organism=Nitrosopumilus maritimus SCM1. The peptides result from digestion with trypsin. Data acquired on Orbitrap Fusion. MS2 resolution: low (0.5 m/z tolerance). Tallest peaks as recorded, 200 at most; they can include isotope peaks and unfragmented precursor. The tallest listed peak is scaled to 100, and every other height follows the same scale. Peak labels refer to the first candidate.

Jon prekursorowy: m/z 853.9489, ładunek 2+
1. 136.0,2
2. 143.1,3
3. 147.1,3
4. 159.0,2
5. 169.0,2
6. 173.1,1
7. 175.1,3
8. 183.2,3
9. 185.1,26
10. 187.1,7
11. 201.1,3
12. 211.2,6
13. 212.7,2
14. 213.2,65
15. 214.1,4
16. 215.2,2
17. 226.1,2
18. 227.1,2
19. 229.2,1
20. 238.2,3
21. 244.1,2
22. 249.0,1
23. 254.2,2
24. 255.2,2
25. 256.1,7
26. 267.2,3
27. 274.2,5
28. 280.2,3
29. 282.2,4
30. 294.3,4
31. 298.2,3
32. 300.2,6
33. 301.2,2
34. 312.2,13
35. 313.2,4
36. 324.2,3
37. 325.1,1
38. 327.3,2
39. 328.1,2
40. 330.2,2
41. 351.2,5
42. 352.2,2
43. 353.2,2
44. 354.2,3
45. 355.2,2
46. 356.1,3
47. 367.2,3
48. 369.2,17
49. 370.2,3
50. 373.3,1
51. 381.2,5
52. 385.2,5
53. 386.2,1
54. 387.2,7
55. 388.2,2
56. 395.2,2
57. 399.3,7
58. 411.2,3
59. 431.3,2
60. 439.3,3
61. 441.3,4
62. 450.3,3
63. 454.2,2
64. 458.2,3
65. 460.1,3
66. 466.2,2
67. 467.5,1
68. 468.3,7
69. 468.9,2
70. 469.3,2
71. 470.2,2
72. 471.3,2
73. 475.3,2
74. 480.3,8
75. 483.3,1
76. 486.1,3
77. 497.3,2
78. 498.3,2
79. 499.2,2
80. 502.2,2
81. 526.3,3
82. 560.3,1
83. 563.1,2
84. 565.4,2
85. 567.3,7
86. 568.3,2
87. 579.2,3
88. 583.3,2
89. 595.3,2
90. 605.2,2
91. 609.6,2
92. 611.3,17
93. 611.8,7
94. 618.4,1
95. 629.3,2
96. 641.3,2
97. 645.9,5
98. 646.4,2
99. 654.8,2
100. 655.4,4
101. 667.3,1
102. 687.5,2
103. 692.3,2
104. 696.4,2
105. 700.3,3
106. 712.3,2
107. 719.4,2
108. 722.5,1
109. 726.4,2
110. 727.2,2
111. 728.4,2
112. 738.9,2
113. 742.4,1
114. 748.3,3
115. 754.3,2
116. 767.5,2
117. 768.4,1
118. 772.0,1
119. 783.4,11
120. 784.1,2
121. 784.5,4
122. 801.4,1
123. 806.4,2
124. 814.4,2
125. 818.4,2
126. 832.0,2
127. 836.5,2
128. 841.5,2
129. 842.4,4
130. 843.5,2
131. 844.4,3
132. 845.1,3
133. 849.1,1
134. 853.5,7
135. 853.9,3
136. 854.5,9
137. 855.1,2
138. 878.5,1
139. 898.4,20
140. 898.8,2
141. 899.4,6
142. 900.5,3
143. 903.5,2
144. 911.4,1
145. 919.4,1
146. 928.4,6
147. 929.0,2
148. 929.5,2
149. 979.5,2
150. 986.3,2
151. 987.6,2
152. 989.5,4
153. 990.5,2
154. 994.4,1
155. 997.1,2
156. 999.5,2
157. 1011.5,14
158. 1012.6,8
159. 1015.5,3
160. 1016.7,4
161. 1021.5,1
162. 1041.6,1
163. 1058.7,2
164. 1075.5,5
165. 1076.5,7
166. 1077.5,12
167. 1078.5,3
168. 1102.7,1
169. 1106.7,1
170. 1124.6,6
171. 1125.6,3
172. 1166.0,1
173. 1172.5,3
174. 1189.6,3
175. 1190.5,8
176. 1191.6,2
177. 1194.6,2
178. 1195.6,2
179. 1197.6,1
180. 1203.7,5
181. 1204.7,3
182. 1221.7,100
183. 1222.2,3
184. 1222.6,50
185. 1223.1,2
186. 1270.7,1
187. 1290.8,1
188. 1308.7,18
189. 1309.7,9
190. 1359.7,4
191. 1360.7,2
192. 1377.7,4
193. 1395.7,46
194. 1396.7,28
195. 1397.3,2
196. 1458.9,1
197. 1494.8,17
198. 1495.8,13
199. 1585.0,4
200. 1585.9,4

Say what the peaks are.
* 147.1 = y1
* 185.1 = a2
* 213.2 = b2
* 312.2 = b3
* 381.2 = b4-18
* 399.3 = b4
* 458.2 = a5
* 468.3 = b5-18
* 480.3 = y4
* 565.4 = b6-18
* 567.3 = y5
* 568.3 = y5 13C
* 611.3 = y11^2+
* 783.4 = y7
* 898.4 = y8
* 1011.5 = y9
* 1012.6 = y9 13C
* 1124.6 = y10
* 1125.6 = y10 13C
* 1203.7 = y11-18
* 1221.7 = y11
* 1308.7 = y12
* 1309.7 = y12 13C
* 1377.7 = y13-18
* 1395.7 = y13
* 1396.7 = y13 13C
* 1494.8 = y14
* 1495.8 = y14 13C

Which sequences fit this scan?
VLVSSPIIDSESGEFK
How sure: high, 99%
Could also be: nothing close